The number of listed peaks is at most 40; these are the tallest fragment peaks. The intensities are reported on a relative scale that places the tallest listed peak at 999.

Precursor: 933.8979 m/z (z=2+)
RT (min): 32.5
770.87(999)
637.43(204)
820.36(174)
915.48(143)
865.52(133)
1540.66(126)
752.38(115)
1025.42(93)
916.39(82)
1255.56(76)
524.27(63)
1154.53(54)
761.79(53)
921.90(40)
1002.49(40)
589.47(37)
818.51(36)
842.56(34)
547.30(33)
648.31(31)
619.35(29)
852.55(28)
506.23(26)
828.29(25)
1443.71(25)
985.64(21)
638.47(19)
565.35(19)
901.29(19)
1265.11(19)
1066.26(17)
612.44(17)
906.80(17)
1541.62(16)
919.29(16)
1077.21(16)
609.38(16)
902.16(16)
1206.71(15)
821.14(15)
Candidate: LNVPGMTEC[+57.0215]PSC[+57.0215]GE[+57.0215]MK - 0.20; alternatively LNVPGMTEC[+57.0215]PSC[+57.0215]GEM[+57.0215]K - 0.15
The site of the modification is ambiguous.
Observed mass: 1865.781 Da
Assigned peaks for the leading candidate:
- 612.44: b6
- 619.35: y10-H2O 2+
- 761.79: y13-H2O 2+
- 770.87: y13 2+
- 820.36: y14 2+
- 842.56: b8
- 865.52: y7
- 985.64: b9-NH3
- 1002.49: b9
- 1025.42: y8
- 1154.53: y9
- 1255.56: y10
- 1443.71: y12
- 1540.66: y13
- 1541.62: y13 13C

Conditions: The biological source of the sample is Bacillus subtilis subsp. subtilis str. 168. The sample: strain: 168 trp+; material: cells (intracellular proteins); extract: Lys-C digest; method: LTQ Orbitrap Elite, CID. Frag. method: CID. MS2 resolution: low (0.5 m/z tolerance).